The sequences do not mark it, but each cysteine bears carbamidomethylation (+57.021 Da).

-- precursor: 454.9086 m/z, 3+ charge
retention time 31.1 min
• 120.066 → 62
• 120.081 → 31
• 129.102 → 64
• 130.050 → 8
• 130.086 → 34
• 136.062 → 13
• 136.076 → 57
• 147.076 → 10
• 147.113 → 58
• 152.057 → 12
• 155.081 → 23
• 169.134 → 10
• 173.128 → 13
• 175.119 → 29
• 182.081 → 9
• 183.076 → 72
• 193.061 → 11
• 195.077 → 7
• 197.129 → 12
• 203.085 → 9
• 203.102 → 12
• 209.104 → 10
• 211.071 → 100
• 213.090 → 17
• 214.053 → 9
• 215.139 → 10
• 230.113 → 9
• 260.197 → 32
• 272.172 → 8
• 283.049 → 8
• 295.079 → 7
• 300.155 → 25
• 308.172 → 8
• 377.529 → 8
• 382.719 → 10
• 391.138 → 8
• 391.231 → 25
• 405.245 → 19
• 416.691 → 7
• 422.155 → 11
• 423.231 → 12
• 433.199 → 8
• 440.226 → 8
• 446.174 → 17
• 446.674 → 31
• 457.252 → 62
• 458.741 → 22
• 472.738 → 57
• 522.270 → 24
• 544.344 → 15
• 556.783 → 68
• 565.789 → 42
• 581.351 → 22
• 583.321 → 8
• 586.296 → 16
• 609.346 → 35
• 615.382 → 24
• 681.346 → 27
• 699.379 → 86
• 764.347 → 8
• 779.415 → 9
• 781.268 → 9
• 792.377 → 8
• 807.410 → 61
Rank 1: RPTVESHHVSIT
P(correct): 0.99
Mods: none
Chemical formula: C58H95N19O19
Monoisotopic mass: 1361.7052 Da
Intensity explained: 22%
Bonds covered: 6 of 11
Protein: Calcium/calmodulin-dependent protein kinase kinase 2 (CAMKK2, Q96RR4)
Position in protein: 143-154
Organism: Homo sapiens
Termini: one end was not made by the enzyme
Order not fixed by the main ion series: R1-E5, S6-H7
Labelled peaks: 120.066 [y1], 215.139 [y2-H2O], 472.738 [b8++], 522.270 [b9++], 556.783 [b10-H2O++], 565.789 [b10++], 583.321 [b5], 779.415 [a7], 807.410 [b7]

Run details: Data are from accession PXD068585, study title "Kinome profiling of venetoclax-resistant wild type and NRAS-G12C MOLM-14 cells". Sample origin: Homo sapiens. Sample conditions: strain: MOLM-14; material: cells; genotype: NRAS G12C; extract: multiplexed kinase inhibitor bead enrichment. Cleavage enzyme: trypsin. Instrument and fragmentation method: Q Exactive HF, HCD.